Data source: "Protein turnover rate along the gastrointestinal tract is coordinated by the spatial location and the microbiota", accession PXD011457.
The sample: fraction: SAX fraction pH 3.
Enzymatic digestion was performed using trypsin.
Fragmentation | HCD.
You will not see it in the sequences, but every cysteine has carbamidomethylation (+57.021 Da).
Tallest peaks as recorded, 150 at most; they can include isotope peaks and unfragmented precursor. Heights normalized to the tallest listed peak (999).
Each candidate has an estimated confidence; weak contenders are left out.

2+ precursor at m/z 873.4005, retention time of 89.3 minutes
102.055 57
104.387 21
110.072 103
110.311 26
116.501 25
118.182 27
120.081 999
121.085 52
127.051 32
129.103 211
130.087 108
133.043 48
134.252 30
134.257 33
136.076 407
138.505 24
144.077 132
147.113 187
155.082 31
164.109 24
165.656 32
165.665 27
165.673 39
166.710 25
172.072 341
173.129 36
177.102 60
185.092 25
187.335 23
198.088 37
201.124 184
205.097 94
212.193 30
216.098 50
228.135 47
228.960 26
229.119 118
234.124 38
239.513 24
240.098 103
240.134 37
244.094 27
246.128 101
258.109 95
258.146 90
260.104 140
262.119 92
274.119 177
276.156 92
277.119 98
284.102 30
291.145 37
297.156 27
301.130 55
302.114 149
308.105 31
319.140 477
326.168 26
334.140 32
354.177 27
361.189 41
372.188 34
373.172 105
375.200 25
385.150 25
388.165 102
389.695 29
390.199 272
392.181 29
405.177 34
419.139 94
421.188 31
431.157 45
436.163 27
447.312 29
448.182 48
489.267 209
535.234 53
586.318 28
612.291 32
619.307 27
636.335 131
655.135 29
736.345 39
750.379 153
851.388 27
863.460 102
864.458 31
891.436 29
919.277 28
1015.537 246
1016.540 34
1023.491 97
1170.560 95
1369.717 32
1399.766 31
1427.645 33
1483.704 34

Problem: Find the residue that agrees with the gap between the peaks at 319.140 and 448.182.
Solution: The two peaks differ by 129.042; this matches glutamate (E), residue mass 129.043.

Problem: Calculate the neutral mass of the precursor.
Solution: 1744.786 Da = 2 × (m/z − 1.00728).

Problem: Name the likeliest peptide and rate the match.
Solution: NGFEQFCINFVNEK (very high, 99%)

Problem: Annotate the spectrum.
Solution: 120.081 is immonium F; 319.140 is b3; 172.072 is b2; 390.199 is y3; 129.103 is y1-H2O; 489.267 is y4; 147.113 is y1; 750.379 is y6; 302.114 is b3-NH3; 144.077 is a2; 636.335 is y5; 130.087 is y1-NH3; 373.172 is y3-NH3; 240.098 is internal-EQ-H2O; 388.165 is internal-CIN; 863.460 is y7; 277.119 is internal-FE; 1023.491 is y8; 258.109 is internal-EQ; 1170.560 is y9; 205.097 is internal-GF; 262.119 is internal-NF; 276.156 is y2; 258.146 is y2-H2O; 177.102 is internal-GF-CO; 102.055 is immonium E; 301.130 is b3-H2O; 535.234 is internal-FCIN; 121.085 is immonium F isotope; 216.098 is internal-NE-CO; 133.043 is immonium C(cam); 448.182 is b4; 228.135 is internal-IN; 431.157 is b4-NH3; 361.189 is internal-NFV; 234.124 is internal-NF-CO; 291.145 is a3; 372.188 is y3-H2O; 405.177 is internal-FEQ; 334.140 is internal-GFE; 864.458 is y7 isotope; 308.105 is internal-FC; 421.188 is internal-FCI; 619.307 is y5-NH3; 244.094 is internal-NE; 436.163 is internal-QFC; 375.200 is internal-INF

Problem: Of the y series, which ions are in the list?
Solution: y1, y2, y3, y4, y5, y6, y7, y8 and y9.